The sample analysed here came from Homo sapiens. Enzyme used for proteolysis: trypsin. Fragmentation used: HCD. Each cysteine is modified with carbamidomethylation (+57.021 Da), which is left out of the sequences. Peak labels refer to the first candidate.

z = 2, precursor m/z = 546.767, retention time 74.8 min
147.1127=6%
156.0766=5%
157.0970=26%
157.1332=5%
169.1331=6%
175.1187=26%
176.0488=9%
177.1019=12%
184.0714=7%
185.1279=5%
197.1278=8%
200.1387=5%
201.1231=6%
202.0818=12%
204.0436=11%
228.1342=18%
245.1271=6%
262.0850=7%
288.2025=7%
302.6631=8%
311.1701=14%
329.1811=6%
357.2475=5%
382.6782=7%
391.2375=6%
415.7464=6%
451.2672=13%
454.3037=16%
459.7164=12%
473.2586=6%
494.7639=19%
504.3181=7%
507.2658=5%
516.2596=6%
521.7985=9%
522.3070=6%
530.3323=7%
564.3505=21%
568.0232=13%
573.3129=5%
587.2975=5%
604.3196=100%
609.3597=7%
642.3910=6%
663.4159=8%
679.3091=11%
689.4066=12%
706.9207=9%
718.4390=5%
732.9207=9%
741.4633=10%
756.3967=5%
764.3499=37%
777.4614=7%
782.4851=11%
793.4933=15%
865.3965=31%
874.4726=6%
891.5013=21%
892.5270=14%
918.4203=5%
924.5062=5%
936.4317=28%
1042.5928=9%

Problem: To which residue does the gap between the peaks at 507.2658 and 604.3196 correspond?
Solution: Delta = 97.0538; match: proline (P) (residue mass 97.0528).

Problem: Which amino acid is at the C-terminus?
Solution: It is arginine (R).

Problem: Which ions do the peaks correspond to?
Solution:
| m/z | ion |
|---|---|
| 175.1187 | y1 |
| 507.2658 | y4 |
| 604.3196 | y5 |
| 302.6631 | y5++ |
| 764.3499 | y6 |
| 382.6782 | y6++ |
| 865.3965 | y7 |
| 936.4317 | y8 |
| 157.0970 | b1 |
| 228.1342 | b2 |
| 329.1811 | b3 |
| 918.4203 | b8 |
| 587.2975 | y5-NH3 |
| 459.7164 | y8-H2O++ |
| 311.1701 | b3-H2O |
| 200.1387 | a2 |
| 245.1271 | internal PF |
| 262.0850 | internal TC |

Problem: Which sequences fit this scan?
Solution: [+43.0058]-LATCPFNAR, 0.99

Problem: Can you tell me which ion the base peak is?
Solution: m/z 604.3196: y5, the last 5 residues (PFNAR), charge 1+.